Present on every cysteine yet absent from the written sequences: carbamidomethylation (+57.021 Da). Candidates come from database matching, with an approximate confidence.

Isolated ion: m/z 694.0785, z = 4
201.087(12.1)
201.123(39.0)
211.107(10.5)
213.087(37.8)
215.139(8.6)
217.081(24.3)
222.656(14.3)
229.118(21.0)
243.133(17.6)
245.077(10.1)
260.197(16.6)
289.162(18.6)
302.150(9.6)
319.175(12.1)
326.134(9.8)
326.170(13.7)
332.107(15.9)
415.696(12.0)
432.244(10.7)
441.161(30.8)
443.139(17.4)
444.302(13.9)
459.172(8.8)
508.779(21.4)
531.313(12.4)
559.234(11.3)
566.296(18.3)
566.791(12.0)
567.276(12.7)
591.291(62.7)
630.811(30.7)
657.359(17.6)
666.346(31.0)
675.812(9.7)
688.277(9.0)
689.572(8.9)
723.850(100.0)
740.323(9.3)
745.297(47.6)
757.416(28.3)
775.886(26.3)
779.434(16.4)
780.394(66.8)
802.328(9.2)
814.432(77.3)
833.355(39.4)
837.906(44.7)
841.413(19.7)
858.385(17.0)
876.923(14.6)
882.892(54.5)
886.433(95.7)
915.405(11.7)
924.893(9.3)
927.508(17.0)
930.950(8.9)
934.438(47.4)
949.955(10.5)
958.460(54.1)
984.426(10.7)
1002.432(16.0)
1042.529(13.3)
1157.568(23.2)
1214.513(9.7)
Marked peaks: 723.850: y11²⁺; 886.433: y14²⁺; 780.394: y12²⁺; 591.291: y14³⁺; 958.460: y16²⁺; 745.297: b7; 837.906: y13²⁺; 201.123: int DI-CO; 213.087: int PD; 630.811: y10²⁺; 217.081: int ED-CO; 508.779: y8²⁺; 229.118: int DI; 566.296: y9²⁺; 858.385: b8; 1002.432: b10; 222.656: y3²⁺; 444.302: y3; 326.170: int PDI; 201.087: b2; 915.405: b9; 559.234: b5; 984.426: b10-H2O; 949.955: y16-NH3²⁺; 245.077: int ED; 1214.513: b12; 688.277: b6; 689.572: p-H2O⁴⁺
Suggested sequence: AEDKDEGIGSPDIWEDEKAEDLRR
Confidence in the match: 0.99
Modifications: none
Formula: C116H181N33O46
Calculated mass: 2772.2838 Da
Precursor error: +0.4 ppm
Matched intensity: 54%
Backbone bonds with an ion: 14 of 23
From protein: Transcription factor AP-4 (TFAP4, Q01664)
Position in protein: 130-153

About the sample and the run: Organism of origin: Homo sapiens. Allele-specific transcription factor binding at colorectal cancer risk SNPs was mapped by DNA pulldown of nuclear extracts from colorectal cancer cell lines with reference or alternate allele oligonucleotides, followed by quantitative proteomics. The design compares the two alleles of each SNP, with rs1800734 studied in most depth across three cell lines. Recorded for this sample: strain: LoVo. The protease here was trypsin. Peptide fragmentation: HCD.